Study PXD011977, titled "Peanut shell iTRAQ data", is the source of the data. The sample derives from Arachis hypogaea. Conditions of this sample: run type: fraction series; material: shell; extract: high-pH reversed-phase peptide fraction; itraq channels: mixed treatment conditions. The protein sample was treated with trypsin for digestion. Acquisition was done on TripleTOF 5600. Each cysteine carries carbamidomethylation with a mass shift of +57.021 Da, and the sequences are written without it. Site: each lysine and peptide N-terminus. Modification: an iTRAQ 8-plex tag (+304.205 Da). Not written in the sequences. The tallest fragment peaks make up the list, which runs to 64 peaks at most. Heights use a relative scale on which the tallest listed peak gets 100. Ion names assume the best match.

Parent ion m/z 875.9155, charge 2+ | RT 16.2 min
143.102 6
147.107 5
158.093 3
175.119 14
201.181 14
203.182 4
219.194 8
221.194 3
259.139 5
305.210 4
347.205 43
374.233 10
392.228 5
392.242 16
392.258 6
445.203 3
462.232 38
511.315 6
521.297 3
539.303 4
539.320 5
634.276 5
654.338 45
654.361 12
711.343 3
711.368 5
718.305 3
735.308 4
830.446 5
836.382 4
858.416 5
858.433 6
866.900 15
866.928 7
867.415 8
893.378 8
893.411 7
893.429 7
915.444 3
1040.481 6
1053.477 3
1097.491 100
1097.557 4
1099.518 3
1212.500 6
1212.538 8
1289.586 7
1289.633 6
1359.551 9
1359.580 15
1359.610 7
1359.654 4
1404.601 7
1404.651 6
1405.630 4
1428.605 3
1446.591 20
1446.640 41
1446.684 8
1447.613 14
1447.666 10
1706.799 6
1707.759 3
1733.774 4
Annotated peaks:
y1 175.119
y3 347.205
y4 462.232
y6 634.276
y8 836.382
y9 893.411
y10 1040.481
y11 1097.491
y12 1212.500
y13 1359.580
b1 392.242
b2 539.320
b3 654.338
b4 711.368
b5 858.433
b6 915.444
b10 1289.586
b11 1404.601
y1-NH3 158.093
y2-NH3 259.139
y4-NH3 445.203
y7-NH3 718.305
b2-H2O 521.297
b8-H2O 1099.518
a2 511.315
parent-H2O++ 866.900
parent-NH3++ 867.415
Matches:
  SFN[Deamidated]GFGTTGDDATR [99%]
Mods: deamidation on N3
Elemental formula: C67[13C]7H111N20[15N]O28
Monoisotopic mass: 1749.8113 Da
Cleavages seen: 10 of 13
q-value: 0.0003
Order not shown by the fragments: G9-D10, A12-T13